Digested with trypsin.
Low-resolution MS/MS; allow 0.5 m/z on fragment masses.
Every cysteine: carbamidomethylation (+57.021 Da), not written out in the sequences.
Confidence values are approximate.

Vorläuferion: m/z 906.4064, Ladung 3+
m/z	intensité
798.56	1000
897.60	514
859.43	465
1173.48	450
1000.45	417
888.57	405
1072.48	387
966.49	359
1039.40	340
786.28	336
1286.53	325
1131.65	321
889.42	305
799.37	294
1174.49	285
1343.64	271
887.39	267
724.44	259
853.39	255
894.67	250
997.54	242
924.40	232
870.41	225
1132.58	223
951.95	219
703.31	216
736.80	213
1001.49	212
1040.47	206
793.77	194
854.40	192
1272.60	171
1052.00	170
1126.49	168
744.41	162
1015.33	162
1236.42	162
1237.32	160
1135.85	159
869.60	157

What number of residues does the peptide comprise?
It contains 24 residues.

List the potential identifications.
{"KLDSNEVTIMNCSGEDAENYNSVK": "99%"}

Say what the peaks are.
724.44 -> y6; 853.39 -> y7; 924.40 -> y8; 1039.40 -> y9; 736.80 -> y13++; 793.77 -> y14++; 859.43 -> y15++; 966.49 -> y17++; 786.28 -> b7; 887.39 -> b8; 1000.45 -> b9; 1131.65 -> b10; 703.31 -> b12++; 897.60 -> b16++; 997.54 -> b18++; 1135.85 -> b20++; 1236.42 -> b22++; 1286.53 -> b23++; 870.41 -> b8-NH3; 888.57 -> b16-H2O++; 1001.49 -> b9 13C; 1040.47 -> y9 13C; 1132.58 -> b10 13C

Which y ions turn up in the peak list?
y6, y7, y8, y9, y13, y14, y15 and y17.

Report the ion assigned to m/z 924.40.
The peak at m/z 924.40 is assigned to y8, which represents the last 8 residues (AENYNSVK), charge 1+.

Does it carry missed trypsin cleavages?
It contains 1, located after K1.

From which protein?
Calpain catalytic domain-containing protein (A0A8W8M7G9), residues 722 to 745; the same sequence is also encoded elsewhere (other genes: 2).